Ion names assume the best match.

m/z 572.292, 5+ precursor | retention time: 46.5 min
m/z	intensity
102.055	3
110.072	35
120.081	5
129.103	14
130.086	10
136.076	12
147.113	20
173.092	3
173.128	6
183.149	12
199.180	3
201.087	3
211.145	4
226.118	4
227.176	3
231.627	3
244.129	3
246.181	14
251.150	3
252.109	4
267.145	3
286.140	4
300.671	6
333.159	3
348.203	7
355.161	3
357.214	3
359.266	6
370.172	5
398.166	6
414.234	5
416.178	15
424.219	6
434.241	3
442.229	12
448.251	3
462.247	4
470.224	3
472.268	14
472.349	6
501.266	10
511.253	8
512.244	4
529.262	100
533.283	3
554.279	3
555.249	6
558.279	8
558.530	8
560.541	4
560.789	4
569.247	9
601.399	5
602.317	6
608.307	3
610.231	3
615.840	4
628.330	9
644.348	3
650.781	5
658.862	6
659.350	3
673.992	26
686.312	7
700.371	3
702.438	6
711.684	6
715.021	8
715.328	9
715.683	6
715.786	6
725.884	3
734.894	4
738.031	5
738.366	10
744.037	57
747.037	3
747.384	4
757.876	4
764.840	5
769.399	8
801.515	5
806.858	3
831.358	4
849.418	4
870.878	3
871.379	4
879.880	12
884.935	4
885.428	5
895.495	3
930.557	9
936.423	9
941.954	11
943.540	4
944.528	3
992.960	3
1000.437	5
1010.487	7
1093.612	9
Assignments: E immonium = 102.06; H immonium = 110.07; y1-H2O = 129.10; y1-NH3 = 130.09; Y immonium = 136.08; y1 = 147.11; int(PL-CO) = 183.15; int(LL-CO) = 199.18; int(PL) = 211.15; b2-H2O = 226.12; int(LL) = 227.18; b2 = 244.13; y2 = 246.18; int(LH) = 251.15; int(HN) = 252.11; int(GDL) = 286.14; int(PLH) = 348.20; y3 = 359.27; b4-H2O = 398.17; int(KGDL) = 414.23; b4 = 416.18; int(PLHN) = 462.25; y4 = 472.35; a5 = 501.27; b5-H2O = 511.25; b5 = 529.26; int(PLHNA) = 533.28; y5 = 601.40; y10++ = 615.84; b6 = 628.33; y11++ = 644.35; y17+++ = 673.99; b18+++ = 686.31; y6 = 702.44; y18+++ = 711.68; y12++ = 725.88; y19+++ = 744.04; y13++ = 769.40; y7 = 801.52; y14++ = 849.42; y15++ = 884.94; y8 = 930.56; y16++ = 941.95; y17++ = 1010.49; y9 = 1093.61
Likeliest peptide: DKGDLVPLHNAC[Carbamidomethyl]SYGHYEVTELLVK
Match probability: 0.99
Calculated monoisotopic mass: 2856.4116 Da | From protein: Poly [ADP-ribose] polymerase tankyrase-2 (TNKS2, Q9H2K2) | Neutral mass: 2856.424 Da

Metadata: The sample under study is from Homo sapiens. Sample details: strain: HEK293T; medium: DMEM with 10% fetal calf serum and 2 mM glutamine; method: Q Exactive, HCD, label-free. Proteins were digested with trypsin. Fragmentation was carried out by HCD.